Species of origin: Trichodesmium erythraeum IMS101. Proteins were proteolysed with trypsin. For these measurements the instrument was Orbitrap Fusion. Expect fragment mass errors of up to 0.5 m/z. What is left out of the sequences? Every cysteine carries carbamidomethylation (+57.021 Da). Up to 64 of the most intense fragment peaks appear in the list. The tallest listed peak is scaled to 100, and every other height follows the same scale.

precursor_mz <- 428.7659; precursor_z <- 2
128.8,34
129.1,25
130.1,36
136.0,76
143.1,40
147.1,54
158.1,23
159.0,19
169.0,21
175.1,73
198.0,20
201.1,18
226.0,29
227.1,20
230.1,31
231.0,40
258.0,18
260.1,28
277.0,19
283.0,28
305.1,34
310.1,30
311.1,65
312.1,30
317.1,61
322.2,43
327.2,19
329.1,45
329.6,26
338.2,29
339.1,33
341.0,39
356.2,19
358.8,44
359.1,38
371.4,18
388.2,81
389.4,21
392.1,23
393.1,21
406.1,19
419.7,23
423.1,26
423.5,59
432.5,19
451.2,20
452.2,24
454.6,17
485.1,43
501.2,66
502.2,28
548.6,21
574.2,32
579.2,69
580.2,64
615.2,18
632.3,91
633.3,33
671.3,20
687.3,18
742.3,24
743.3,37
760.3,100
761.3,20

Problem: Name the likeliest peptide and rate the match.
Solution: QGGILAGLK
Match probability: 0.99

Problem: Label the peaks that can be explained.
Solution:
388.2	y4
501.2	y5
317.1	y3
147.1	y1
226.0	b3-NH3
338.2	b4-H2O
502.2	y5+i
260.1	y2
129.1	y1-H2O
452.2	b5-NH3
419.7	precursor-H2O^2
158.1	a2
169.0	b2-NH3
389.4	y4+i
671.3	y7
451.2	b5-H2O
356.2	b4

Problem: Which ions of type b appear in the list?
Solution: b4.

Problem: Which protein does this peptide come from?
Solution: PfkB (Tery_3284, Q10ZC8), residues 48 to 56.